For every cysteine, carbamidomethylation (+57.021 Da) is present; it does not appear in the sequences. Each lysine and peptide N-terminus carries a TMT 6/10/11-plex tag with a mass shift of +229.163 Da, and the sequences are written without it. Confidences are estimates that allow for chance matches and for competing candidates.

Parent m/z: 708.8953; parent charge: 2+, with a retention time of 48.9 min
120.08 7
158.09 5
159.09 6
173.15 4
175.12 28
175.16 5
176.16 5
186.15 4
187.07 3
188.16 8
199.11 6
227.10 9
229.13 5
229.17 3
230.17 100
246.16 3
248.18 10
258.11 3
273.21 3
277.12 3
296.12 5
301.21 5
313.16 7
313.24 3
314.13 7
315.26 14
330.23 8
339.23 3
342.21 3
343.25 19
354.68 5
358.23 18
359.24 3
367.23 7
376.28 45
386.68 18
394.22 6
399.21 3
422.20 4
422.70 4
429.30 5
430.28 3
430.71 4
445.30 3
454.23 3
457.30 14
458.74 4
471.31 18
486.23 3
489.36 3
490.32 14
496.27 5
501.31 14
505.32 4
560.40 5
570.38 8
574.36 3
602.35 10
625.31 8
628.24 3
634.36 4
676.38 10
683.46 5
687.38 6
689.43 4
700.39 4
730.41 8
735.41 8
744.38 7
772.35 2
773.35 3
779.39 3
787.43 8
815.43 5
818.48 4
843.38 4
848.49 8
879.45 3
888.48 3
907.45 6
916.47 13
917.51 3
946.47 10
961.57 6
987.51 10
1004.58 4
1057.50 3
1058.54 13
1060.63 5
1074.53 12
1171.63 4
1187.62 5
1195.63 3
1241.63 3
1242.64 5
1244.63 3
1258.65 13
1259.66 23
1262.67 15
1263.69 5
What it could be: {"LQMQGEAALAR": 0.50, "LQMQGEAAIAR": 0.50}
The I/L forms fit the peaks equally well.
Observed mass: 1415.776 Da
Matched peaks, taking the likeliest candidate: {"175.12": "y1+", "246.16": "y2+", "359.24": "y3+", "430.28": "y4+", "501.31": "y5+", "687.38": "y7+", "815.43": "y8+", "946.47": "y9+", "1074.53": "y10+", "343.25": "b1+", "471.31": "b2+", "602.35": "b3+", "730.41": "b4+", "787.43": "b5+", "916.47": "b6+", "987.51": "b7+", "1058.54": "b8+", "1171.63": "b9+", "158.09": "y1-NH3+", "229.13": "y2-NH3+", "342.21": "y3-NH3+", "399.21": "y8-H2O++", "1057.50": "y10-NH3+", "315.26": "a1+", "574.36": "a3+", "888.48": "a6+", "700.39": "prec-NH3++", "258.11": "GEA internal", "230.17": "intact tag"}
Likely interfering peptide: QVILTEEK/2 at m/z 709.44, with y1+ 376.28, b2+ 457.30, y2+ 505.32, b3+ 570.38, y3+ 634.36, b4+ 683.46, y4+ 735.41, y5+ 848.49, y6+ 961.57

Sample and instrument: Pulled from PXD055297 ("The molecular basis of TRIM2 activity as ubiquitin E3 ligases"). The study's record names Homo sapiens and Mus musculus. enzyme=trypsin. The fragments were produced by HCD.